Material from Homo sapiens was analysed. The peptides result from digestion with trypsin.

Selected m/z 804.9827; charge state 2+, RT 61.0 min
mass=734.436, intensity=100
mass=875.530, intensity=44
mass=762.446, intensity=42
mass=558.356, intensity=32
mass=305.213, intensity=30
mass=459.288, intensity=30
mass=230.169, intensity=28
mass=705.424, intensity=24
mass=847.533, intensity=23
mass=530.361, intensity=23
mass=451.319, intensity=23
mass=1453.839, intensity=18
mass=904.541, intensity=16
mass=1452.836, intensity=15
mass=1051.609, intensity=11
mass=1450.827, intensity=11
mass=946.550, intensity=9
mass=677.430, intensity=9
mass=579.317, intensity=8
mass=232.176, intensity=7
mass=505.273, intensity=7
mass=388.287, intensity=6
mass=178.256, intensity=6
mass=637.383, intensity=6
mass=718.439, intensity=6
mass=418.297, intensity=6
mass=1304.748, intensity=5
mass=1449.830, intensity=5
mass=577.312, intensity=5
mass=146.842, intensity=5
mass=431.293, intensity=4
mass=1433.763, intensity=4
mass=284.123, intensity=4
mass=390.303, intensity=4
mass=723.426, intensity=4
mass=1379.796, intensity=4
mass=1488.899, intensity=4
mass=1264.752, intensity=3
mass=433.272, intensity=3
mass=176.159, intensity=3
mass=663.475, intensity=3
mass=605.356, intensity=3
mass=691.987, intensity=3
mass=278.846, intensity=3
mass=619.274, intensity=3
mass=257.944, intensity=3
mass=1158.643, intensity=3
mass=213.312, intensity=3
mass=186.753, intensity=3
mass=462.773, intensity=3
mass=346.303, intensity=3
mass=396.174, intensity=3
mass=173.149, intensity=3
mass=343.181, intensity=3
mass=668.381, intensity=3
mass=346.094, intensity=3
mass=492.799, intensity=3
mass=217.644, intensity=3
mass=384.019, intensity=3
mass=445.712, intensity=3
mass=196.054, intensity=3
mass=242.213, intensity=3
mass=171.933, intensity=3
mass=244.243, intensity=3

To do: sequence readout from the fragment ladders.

Precursor m/z = 804.9827, charge = 2+, neutral mass = 1607.951 Da.

y ladder, read from the C-terminal end, beginning with water plus a proton (19.018):
y1 451.319: +432.301 = K(+304.21)
y? 637.383: +186.064 = tentatively W, or A + D, or E + G, order unknown
y? 734.436: +97.053 = P
y? 904.541: +170.105 = tentatively A + V, or G + L/I, order unknown
y? 1051.609: +147.068 = F
Intact peptide (MH+) less the final y ion: 557.35 = tentatively P + R, after taking off the terminal +304.21, order unknown

b series from the N-terminal end, starting value H+ (1.007):
b2 459.288: +458.281 = tentatively G + P, after taking off the terminal +304.21, order unknown
b3 558.356: +99.068 = V
b4 705.424: +147.068 = F
b5 762.446: +57.022 = G
b6 875.530: +113.084 = L/I
b? 1158.643: +283.113 = tentatively P + W, order unknown
Interval from the last b ion to the full peptide (MH+ less H2O): 432.30 = K(+304.21)

These steps get as far as [458.281]VFGLP[186.064]K[TMTpro], leaving the gaps open. I and L are not distinguished.

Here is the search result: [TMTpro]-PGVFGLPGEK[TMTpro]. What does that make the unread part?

[TMTpro]-PG weighs 458.281, for the gap of 458.281.
GE weighs 186.064, for the gap of 186.064.
Peptide mass: 1607.953 Da (calculated).

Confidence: firm, 99%
Peaks accounted for: 734.44 y4; 875.53 b6; 762.45 b5; 558.36 b3; 305.21 cleaved tag; 459.29 b2; 705.42 b4; 847.53 a6; 530.36 a3; 451.32 y1; 904.54 y6; 1051.61 y7; 677.43 a4; 637.38 y3; 431.29 a2; 284.12 internal-PGE; 1158.64 b9